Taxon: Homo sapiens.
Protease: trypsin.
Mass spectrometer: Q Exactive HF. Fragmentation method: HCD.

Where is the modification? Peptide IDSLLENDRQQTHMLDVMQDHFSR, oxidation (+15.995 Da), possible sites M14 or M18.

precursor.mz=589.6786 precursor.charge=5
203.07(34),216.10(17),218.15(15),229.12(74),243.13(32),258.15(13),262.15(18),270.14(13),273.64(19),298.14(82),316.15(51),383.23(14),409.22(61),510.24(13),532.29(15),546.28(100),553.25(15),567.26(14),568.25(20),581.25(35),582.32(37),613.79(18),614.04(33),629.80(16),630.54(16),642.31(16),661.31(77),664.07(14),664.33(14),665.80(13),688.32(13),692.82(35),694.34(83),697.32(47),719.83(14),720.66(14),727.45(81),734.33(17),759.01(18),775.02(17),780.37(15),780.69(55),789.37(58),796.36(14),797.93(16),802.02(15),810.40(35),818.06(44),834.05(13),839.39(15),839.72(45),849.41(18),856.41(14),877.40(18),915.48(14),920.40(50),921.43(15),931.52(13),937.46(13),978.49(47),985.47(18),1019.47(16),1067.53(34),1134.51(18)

M14 fits b14++ at 849.41, y7 at 920.40 and y9 at 1134.51; the alternative, M18, fails to. The site is M14, and the peptide is written IDSLLENDRQQTHM[+15.9949]LDVMQDHFSR.

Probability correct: 0.99
Fragment annotation:
y2	262.15
y3	409.22
y4	546.28
y4++	273.64
y5	661.31
y6	789.37
y7	920.40
y8	1019.47
y8++	510.24
y9	1134.51
y17+++	720.66
y20+++	839.39
b2	229.12
b3	316.15
b14++	849.41
b3-H2O	298.14